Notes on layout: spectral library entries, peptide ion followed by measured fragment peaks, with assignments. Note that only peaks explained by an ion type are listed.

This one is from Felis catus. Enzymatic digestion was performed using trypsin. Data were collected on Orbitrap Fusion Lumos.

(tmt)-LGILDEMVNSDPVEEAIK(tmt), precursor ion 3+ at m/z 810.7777
> 102.055 = 54 [E immonium]
> 104.053 = 112 [M immonium]
> 169.133 = 309 [int(PV-CO)]
> 184.071 = 31 [int(NS-H2O)]
> 197.128 = 168 [int(PV)]
> 202.082 = 70 [int(NS)]
> 213.087 = 43 [int(DP)]
> 214.118 = 46 [int(VN)]
> 229.118 = 52 [int(LD)]
> 230.170 = 183 [whole tag]
> 241.082 = 28 [int(EE-H2O)]
> 245.077 = 76 [int(DE)]
> 259.092 = 37 [int(EE)]
> 299.099 = 42 [int(NSD-H2O)]
> 312.155 = 26 [int(DPV)]
> 315.260 = 31 [a1]
> 317.109 = 38 [int(NSD)]
> 326.171 = 164 [int(PVE)]
> 330.130 = 39 [int(EEA)]
> 343.254 = 84 [b1]
> 358.161 = 33 [int(LDE)]
> 376.276 = 849 [y1]
> 400.276 = 89 [b2]
> 455.214 = 74 [int(PVEE)]
> 485.365 = 49 [a3]
> 489.360 = 487 [y2]
> 507.805 = 83 [y7++]
> 513.360 = 232 [b3]
> 526.251 = 77 [int(PVEEA)]
> 560.397 = 456 [y3]
> 626.444 = 212 [b4]
> 671.427 = 57 [y4-H2O]
> 689.440 = 398 [y4]
> 741.471 = 527 [b5]
> 800.472 = 107 [y5-H2O]
> 818.482 = 577 [y5]
> 842.520 = 105 [a6]
> 870.513 = 999 [b6]
> 917.551 = 120 [y6]
> 973.556 = 125 [a7]
> 983.541 = 25 [b7-H2O]
> 996.596 = 35 [y7-H2O]
> 1001.554 = 816 [b7]
> 1014.603 = 519 [y7]
> 1072.628 = 62 [a8]
> 1100.622 = 357 [b8]
> 1129.631 = 59 [y8]
> 1214.666 = 86 [b9]
> 1301.694 = 48 [b10]
> 1330.706 = 55 [y10]
> 1398.711 = 31 [b11-H2O]
> 1399.702 = 91 [b11-NH3]
> 1416.724 = 369 [b11]
How sure: firm, 99%

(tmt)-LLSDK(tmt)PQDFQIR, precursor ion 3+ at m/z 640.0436
> 120.080 = 211 [F immonium]
> 158.092 = 170 [y1-NH3]
> 175.118 = 414 [y1]
> 230.170 = 999 [whole tag]
> 271.175 = 98 [y2-NH3]
> 315.259 = 198 [a1]
> 343.254 = 270 [b1]
> 456.336 = 341 [b2]
> 508.330 = 516 [b5++]
> 563.329 = 617 [y4]
> 630.865 = 876 [y8++]
> 634.042 = 214 [parent-H2O+++]
> 658.395 = 675 [b4]
> 678.399 = 981 [b8++]
> 751.933 = 245 [b9++]
> 788.435 = 325 [y11++]
> 815.958 = 357 [b10++]
> 903.466 = 289 [y7]
How sure: firm, 99%